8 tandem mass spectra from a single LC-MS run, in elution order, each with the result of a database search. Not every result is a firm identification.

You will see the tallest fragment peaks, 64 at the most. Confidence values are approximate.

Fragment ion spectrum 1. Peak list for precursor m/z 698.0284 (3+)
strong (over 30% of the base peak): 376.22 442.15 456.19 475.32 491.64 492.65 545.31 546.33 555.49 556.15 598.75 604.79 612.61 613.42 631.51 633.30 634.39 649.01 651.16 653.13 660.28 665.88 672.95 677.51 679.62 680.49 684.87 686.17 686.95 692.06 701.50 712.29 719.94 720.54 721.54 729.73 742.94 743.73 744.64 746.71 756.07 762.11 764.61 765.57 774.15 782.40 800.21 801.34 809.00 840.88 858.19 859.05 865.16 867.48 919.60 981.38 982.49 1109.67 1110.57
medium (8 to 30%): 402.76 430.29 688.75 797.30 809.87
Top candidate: (+229.16)-EADQTHAQ(+0.98)NFSSAVK(+229.16) (prob. 55%); else (+229.16)-EADQTHAQN(+0.98)FSSAVK(+229.16) (prob. 25%); else other (prob. 20%)
Same sequence; the site is what is uncertain.
Measured neutral mass: 2091.063 Da
Annotation, assuming the first: [(376.22, "y1"), (430.29, "b2"), (475.32, "y2"), (491.64, "b7 2+ or y7 2+"), (545.31, "b3"), (556.15, "b8 2+ or y8 2+"), (613.42, "b9 2+"), (633.30, "y4"), (692.06, "parent-H2O 3+"), (720.54, "y5"), (859.05, "b14 2+"), (867.48, "y6"), (981.38, "y7"), (1110.57, "y8")]

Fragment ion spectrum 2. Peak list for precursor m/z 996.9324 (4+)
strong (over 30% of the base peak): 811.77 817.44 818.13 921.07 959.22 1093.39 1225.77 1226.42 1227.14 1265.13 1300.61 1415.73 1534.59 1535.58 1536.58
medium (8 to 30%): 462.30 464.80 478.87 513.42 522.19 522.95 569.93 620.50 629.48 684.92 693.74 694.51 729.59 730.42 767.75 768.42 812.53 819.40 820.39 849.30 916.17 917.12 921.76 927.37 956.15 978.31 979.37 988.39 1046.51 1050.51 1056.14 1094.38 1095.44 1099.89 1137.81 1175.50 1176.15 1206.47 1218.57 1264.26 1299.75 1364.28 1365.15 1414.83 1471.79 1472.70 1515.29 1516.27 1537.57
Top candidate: (+229.16)-C(+57.02)QPGFHSLTEAGC(+57.02)RPC(+57.02)SC(+57.02)DPSGSIDEC(+57.02)NIETGR via the M+1 peak (prob. 90%)
Modified residues: a TMT 6/10/11-plex tag on the N-terminus, carbamidomethylation on C1, carbamidomethylation on C13, carbamidomethylation on C16, carbamidomethylation on C18 and carbamidomethylation on C27
Measured neutral mass: 3983.700 Da (M+1 peak)
Order not shown by the fragments: C1-F5, G12-R14, P15-D19, P20-S23, C27-I29, E30-R33
Annotation: [(462.30, "y4"), (478.87, "b6 2+"), (522.19, "b7 2+"), (629.48, "b9 2+"), (693.74, "b10 2+"), (729.59, "b11 2+"), (767.75, "y14 2+"), (817.44, "b19 3+"), (819.40, "b5"), (820.39, "b5 iso1"), (849.30, "y7"), (916.17, "b14 2+"), (978.31, "y8"), (1093.39, "y9"), (1094.38, "y9 iso1"), (1206.47, "y10"), (1225.77, "b19 2+"), (1264.26, "y22 2+"), (1299.75, "y23 2+"), (1364.28, "y24 2+"), (1414.83, "y25 2+"), (1534.59, "y14"), (1535.58, "y14 iso1")]

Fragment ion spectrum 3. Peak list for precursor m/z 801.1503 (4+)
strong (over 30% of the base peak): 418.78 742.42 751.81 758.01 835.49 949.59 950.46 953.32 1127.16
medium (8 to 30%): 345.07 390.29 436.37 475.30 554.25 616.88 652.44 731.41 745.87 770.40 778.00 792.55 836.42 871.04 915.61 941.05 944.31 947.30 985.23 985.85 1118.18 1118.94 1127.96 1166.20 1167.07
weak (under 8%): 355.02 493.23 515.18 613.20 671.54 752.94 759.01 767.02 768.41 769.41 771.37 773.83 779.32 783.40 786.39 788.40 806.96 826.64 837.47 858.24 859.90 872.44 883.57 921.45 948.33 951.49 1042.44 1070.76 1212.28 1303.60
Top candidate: (+229.16)-GPP(+15.99)GPQGLP(+15.99)GLAGTAGEP(+15.99)GRDGNPGSDGLP(+15.99)GR (prob. 35%); else other (prob. 65%)
Measured neutral mass: 3200.572 Da
Annotation: [(345.07, "y3"), (390.29, "b6 2+"), (418.78, "b7 2+"), (436.37, "y9 2+"), (475.30, "b8 2+"), (493.23, "y10 2+"), (515.18, "y5"), (554.25, "b4"), (613.20, "y6-NH3"), (616.88, "b11 2+"), (652.44, "b12 2+"), (731.41, "b14 2+"), (742.42, "y15 2+"), (751.81, "y24 3+"), (779.32, "b6"), (786.39, "b16-H2O 2+"), (806.96, "y16 2+"), (835.49, "y17 2+"), (859.90, "b17 2+"), (871.04, "y18 2+"), (883.57, "y28 3+"), (941.05, "y20-H2O 2+"), (949.59, "b8"), (950.46, "b8 iso1"), (985.85, "y21 2+"), (1042.44, "y11"), (1070.76, "y23 2+"), (1118.18, "y24-H2O 2+"), (1127.16, "y24 2+"), (1166.20, "b23 2+"), (1212.28, "y26 2+"), (1303.60, "b12")]

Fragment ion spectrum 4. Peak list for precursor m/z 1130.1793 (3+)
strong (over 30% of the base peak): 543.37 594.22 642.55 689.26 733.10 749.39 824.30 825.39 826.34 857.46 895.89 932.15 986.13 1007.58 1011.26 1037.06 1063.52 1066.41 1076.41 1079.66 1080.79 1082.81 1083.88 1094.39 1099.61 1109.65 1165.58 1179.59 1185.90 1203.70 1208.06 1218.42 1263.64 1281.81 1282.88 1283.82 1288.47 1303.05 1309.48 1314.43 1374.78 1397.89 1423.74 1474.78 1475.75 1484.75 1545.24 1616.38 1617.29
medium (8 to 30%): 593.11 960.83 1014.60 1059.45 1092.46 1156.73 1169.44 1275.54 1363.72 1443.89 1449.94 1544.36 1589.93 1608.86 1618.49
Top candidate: (+229.16)-ALEVEEC(+57.02)RC(+57.02)PPGYIGLSC(+57.02)QDC(+57.02)APGYTR via the M+1 peak (prob. 20%); else (+229.16)-ALEVEEC(+57.02)RC(+57.02)PPGYIGLSC(+57.02)Q(+0.98)DC(+57.02)APGYTR (prob. 10%); else other (prob. 70%)
Measured neutral mass: 3387.516 Da (M+1 peak)
Annotation, assuming the first: [(543.37, "b3"), (593.11, "y5"), (642.55, "b4"), (824.30, "y7"), (895.89, "b13 2+"), (1282.88, "b20 2+"), (1309.48, "y22 2+"), (1314.43, "y11"), (1484.75, "y13"), (1544.36, "y26 2+")]

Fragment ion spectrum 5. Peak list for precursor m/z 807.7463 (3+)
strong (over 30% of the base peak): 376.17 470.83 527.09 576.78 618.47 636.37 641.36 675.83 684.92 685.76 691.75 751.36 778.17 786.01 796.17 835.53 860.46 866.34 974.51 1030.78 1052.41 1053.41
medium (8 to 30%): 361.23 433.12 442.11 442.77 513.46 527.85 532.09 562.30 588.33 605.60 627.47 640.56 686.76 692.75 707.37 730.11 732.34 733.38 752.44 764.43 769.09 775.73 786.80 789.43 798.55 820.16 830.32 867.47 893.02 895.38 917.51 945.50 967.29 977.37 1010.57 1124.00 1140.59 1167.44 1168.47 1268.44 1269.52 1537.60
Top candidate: (+229.16)-K(+229.16)AHLGSSDN(+0.98)VATM(+15.99)SNEER (prob. 40%); else (+229.16)-K(+229.16)AHLGSSDNVATM(+15.99)SNEER via the M+1 peak (prob. 30%); else (+229.16)-K(+229.16)AHLGSSDNVATM(+15.99)SN(+0.98)EER (prob. 15%)
The 1 Da shift has two readings: isotope or deamidation.
Measured neutral mass: 2420.217 Da
Annotation, assuming the first: [(433.12, "y3"), (527.09, "y9 2+ or b6 2+"), (640.56, "b2-H2O"), (1052.41, "y9"), (1053.41, "y9 iso1"), (1124.00, "b17 2+"), (1167.44, "y10"), (1168.47, "y10 iso1")]

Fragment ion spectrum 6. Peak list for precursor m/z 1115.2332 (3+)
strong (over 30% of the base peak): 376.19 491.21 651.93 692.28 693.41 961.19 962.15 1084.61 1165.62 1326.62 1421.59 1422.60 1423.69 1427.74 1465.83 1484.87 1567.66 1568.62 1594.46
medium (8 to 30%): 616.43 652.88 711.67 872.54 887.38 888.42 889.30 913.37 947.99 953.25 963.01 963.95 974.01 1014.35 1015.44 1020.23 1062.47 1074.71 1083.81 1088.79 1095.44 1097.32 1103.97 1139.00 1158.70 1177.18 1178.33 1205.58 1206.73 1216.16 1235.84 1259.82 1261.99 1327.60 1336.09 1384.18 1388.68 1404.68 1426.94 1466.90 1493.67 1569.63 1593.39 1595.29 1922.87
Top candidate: none found
Measured neutral mass: 3342.678 Da

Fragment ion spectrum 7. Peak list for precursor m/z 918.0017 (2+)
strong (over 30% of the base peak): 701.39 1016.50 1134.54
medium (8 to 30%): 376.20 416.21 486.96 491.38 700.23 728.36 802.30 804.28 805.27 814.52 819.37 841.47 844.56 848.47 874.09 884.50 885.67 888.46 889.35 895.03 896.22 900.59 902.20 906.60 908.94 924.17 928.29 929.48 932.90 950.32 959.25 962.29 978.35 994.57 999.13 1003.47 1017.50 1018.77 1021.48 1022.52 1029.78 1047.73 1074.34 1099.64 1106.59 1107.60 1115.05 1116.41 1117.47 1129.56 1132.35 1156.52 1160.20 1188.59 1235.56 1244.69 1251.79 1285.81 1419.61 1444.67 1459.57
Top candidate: NLYSLDLSDLPLDK(+229.16) (prob. 99%)
Modified residues: a TMT 6/10/11-plex tag on K14
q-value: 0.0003
Measured neutral mass: 1833.989 Da
Order not shown by the fragments: N1-Y3, S4-L5, P11-L12
Annotation: [(376.20, "y1"), (491.38, "y2"), (701.39, "y4"), (802.30, "b7-NH3"), (814.52, "y5"), (819.37, "b7"), (888.46, "b8-H2O"), (889.35, "b8-NH3"), (908.94, "parent-H2O 2+"), (929.48, "y6"), (1003.47, "b9-H2O"), (1016.50, "y7"), (1017.50, "y7 iso1"), (1021.48, "b9"), (1022.52, "b9 iso1"), (1117.47, "b10-NH3"), (1129.56, "y8"), (1134.54, "b10"), (1244.69, "y9"), (1444.67, "y11"), (1459.57, "b13")]

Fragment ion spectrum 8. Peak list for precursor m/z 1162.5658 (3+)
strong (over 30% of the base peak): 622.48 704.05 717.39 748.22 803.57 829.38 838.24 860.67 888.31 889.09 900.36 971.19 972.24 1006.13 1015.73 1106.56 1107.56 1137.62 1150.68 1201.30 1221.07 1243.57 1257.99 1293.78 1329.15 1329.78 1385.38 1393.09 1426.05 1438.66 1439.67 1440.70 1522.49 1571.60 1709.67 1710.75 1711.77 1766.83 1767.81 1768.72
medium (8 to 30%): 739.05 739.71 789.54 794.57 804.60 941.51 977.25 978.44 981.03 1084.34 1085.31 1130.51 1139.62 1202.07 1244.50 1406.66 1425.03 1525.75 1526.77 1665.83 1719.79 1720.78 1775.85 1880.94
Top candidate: (+229.16)-DSLGDFIEHYAQ(+0.98)LGPSSPEQLAAGAEEGGGPR (prob. 55%); else (+229.16)-DSLGDFIEHYAQLGPSSPEQ(+0.98)LAAGAEEGGGPR (prob. 10%); else (+229.16)-DSLGDFIEHYAQLGPSSPEQLAAGAEEGGGPR via the M+1 peak (prob. 5%); else other (prob. 30%)
Measured neutral mass: 3484.676 Da
Annotation, assuming the first: [(622.48, "b9 2+"), (704.05, "b10 2+"), (717.39, "b5"), (739.71, "b11 2+"), (829.38, "y9"), (860.67, "b13 2+"), (889.09, "b14 2+"), (900.36, "y10"), (981.03, "b16 2+"), (1106.56, "b8"), (1107.56, "b8 iso1"), (1137.62, "b19 2+"), (1243.57, "b9"), (1244.50, "b9 iso1"), (1257.99, "b21 2+"), (1293.78, "b22 2+"), (1329.15, "b23 2+"), (1385.38, "y27 2+"), (1393.09, "b25 2+"), (1406.66, "b10"), (1438.66, "y15"), (1522.49, "b27 2+"), (1525.75, "y16"), (1526.77, "y16 iso1"), (1571.60, "y31 2+"), (1709.67, "y18"), (1710.75, "y18 iso1"), (1719.79, "b13"), (1720.78, "b13 iso1"), (1766.83, "y19")]

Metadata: Species of origin: Homo sapiens. The digesting enzyme was trypsin. Acquired on Orbitrap Fusion with CID. Expect fragment mass errors of up to 0.5 m/z.